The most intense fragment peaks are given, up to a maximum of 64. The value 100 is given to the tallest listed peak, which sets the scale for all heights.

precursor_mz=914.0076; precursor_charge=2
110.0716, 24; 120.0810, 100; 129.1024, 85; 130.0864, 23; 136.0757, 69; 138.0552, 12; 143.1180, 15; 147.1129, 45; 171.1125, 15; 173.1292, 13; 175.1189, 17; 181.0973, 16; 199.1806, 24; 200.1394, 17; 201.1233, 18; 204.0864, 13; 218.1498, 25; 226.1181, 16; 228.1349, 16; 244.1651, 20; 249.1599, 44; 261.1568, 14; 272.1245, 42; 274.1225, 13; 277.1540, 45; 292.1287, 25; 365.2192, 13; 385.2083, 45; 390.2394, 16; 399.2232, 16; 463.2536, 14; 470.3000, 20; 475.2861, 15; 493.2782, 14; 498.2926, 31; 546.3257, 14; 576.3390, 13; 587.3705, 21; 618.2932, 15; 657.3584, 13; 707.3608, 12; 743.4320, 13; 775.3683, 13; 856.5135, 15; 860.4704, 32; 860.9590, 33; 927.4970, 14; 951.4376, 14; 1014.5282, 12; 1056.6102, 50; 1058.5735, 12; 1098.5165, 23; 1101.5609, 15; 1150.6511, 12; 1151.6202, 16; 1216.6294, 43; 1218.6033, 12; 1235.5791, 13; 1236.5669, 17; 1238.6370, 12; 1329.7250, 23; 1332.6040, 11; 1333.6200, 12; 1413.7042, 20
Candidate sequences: {"LIDGVIC(+57.02)PVTNVATLNK": "99%"}
Bond coverage: 9 of 16
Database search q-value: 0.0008
Protein: BTB domain-containing protein (GEV33_013161, A0A8J6H7Q3)
Location: 1009-1025
Neutral mass: 1826.001 Da
Order not fixed by the main ion series: L1-G4, P8-V9, T10-V12, T14-L15
Explained peaks:
147.1129,y1
261.1568,y2
475.2861,y4
546.3257,y5
860.4704,y8
1056.6102,y10
1216.6294,y11
1329.7250,y12
399.2232,b4
498.2926,b5
129.1024,y1-18
130.0864,y1-17
199.1806,a2
470.3000,a5
272.1245,int DGV
385.2083,int IDGV

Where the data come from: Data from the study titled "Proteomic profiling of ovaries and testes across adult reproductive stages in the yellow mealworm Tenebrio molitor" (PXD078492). Organism: Tenebrio molitor. Gonad proteins digested to peptides; EASY-nLC 1200 with C18 trap and 15 cm analytical column, 120-min gradient, Q Exactive HF, data-dependent acquisition. The sample: material: ovary; time: 1 days post-eclosion. The protease used was trypsin. Instrument: Q Exactive HF, HCD.